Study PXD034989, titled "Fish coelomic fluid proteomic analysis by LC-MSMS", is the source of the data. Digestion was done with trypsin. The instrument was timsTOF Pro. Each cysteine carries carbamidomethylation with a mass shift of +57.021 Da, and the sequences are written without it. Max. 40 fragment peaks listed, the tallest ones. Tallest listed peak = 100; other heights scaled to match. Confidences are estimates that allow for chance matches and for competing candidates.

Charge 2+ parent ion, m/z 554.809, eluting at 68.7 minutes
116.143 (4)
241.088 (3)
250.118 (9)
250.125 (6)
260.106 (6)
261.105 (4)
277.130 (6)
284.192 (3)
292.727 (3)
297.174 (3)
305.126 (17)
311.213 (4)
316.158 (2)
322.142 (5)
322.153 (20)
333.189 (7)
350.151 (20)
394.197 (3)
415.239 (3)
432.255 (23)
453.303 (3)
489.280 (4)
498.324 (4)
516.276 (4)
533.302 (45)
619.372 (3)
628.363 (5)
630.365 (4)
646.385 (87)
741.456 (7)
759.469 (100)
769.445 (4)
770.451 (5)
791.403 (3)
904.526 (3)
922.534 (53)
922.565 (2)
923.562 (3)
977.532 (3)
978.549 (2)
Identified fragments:
m/z 333.189: y3 +ASR
m/z 432.255: y4 +V
m/z 533.302: y5 +T
m/z 646.385: y6 +L
m/z 759.469: y7 +L
m/z 922.534: y8 +Y
m/z 350.151: b2 +WY
m/z 316.158: y3-NH3
m/z 516.276: y5-NH3
m/z 741.456: y7-H2O
m/z 904.526: y8-H2O
m/z 322.153: a2
Top candidate: WYLLTVASR [confident]
Chemical formula: C53H81N13O13; Share of listed intensity explained: 75%; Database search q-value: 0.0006; Order not fixed by the main ion series: A7-R9